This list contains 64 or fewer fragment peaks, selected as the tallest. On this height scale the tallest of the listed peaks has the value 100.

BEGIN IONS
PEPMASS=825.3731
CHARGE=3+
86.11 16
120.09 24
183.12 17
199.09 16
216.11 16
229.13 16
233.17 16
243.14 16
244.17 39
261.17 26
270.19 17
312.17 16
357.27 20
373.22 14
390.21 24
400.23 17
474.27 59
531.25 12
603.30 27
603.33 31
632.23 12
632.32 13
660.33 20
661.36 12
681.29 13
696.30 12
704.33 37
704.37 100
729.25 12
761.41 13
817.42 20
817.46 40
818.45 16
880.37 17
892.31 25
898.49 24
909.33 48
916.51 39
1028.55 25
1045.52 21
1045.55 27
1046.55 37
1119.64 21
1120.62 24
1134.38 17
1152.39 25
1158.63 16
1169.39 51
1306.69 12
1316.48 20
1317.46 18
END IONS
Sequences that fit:
1) NSEGDENYMEFLEVLTEGLER - 0.90
PTMs: none
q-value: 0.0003
Residues whose order the peaks leave open: N1-E6, N7-Y8, M9-E10, V14-E17, G18-R21
Peak identities: [(474.27, "y4"), (1169.39, "b10"), (909.33, "b8"), (916.51, "y8"), (1045.55, "y9"), (1152.39, "b10-NH3"), (892.31, "b8-NH3"), (898.49, "y8-H2O"), (1316.48, "b11"), (1158.63, "y10"), (632.23, "b6")]

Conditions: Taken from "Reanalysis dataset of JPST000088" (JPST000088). Source species: Homo sapiens. For digestion, trypsin was used. The measurements were made on TripleTOF 5600.